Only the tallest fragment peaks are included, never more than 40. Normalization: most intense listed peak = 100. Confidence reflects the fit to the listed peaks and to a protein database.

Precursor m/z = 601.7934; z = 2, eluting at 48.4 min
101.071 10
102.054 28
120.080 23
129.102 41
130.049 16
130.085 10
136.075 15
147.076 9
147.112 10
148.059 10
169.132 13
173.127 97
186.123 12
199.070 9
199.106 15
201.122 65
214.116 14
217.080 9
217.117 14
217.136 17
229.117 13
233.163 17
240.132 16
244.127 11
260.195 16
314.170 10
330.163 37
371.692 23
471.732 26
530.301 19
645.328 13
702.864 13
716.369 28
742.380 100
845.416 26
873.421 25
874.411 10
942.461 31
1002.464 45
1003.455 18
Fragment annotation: 742.380 [y7] | 173.127 [a2] | 201.122 [b2] | 1002.464 [y9] | 330.163 [b3] | 102.054 [imm. E] | 873.421 [y8] | 371.692 [y7++] | 530.301 [y5] | 229.117 [int(VE)] | 645.328 [y6]
Leading candidate: TVEMPDNAAVR, confident, 99%
Modified residues: none
Chemical formula: C49H83N15O18S
Monoisotopic mass: 1201.5761 Da
Backbone bonds with an ion: 5 of 10
Measured neutral mass: 1201.572 Da
Order taken from the database: T1-V2, N7-R11

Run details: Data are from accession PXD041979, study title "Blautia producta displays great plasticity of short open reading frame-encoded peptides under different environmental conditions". Taxon: Blautia producta ATCC 27340 = DSM 2950. Proteolysis: trypsin. The spectra were recorded with HCD fragmentation.